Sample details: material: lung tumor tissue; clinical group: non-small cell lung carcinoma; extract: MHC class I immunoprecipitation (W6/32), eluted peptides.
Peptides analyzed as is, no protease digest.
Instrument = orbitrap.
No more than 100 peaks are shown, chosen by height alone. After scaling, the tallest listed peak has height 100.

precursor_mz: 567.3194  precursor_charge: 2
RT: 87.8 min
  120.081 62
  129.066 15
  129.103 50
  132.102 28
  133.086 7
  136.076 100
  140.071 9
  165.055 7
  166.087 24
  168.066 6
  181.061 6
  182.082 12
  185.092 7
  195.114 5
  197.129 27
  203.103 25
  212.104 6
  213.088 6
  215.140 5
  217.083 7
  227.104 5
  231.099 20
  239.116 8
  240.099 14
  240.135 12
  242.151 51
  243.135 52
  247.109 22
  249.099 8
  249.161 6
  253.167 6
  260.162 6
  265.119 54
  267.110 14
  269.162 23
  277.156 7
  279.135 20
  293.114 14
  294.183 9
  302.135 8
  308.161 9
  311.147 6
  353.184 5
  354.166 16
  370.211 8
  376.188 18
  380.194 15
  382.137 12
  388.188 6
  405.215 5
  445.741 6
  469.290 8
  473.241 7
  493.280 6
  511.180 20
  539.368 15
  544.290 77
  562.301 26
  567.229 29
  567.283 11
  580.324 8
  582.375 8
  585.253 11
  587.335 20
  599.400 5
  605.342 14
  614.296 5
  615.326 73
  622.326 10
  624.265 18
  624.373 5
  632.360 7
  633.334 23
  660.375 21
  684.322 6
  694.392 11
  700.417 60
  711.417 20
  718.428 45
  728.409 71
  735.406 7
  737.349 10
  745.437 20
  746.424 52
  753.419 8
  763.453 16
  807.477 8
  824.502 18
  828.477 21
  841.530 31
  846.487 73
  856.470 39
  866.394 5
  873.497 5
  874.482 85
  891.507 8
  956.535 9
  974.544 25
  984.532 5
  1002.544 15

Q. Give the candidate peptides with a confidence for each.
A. EYIRALQQL
Estimated confidence: 0.99
Other contenders: none in contention

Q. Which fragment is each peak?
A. y1 = 132.10, immonium Y = 136.08, y2-H2O = 242.15, y2-NH3 = 243.14, internal YI-CO = 249.16, y2 = 260.16, a2 = 265.12, internal YI = 277.16, b2 = 293.11, y3-H2O = 370.21, b3-H2O = 388.19, internal RALQ = 469.29, b4-H2O = 544.29, b4 = 562.30, a5 = 605.34, b5-H2O = 615.33, b5 = 633.33, y6-NH3 = 711.42, a6 = 718.43, b6-H2O = 728.41, b6 = 746.42, y7-NH3 = 824.50, y7 = 841.53, a7 = 846.49, b7-H2O = 856.47, b7 = 874.48, a8 = 974.54, b8-H2O = 984.53, b8 = 1002.54
Likely also present: DEHELLEHL, charge 2, m/z 567.78; its peaks: y2 = 269.16, b3 = 382.14, b4 = 511.18, b5 = 624.27, y5 = 624.37, b6 = 737.35, y6 = 753.42, b7 = 866.39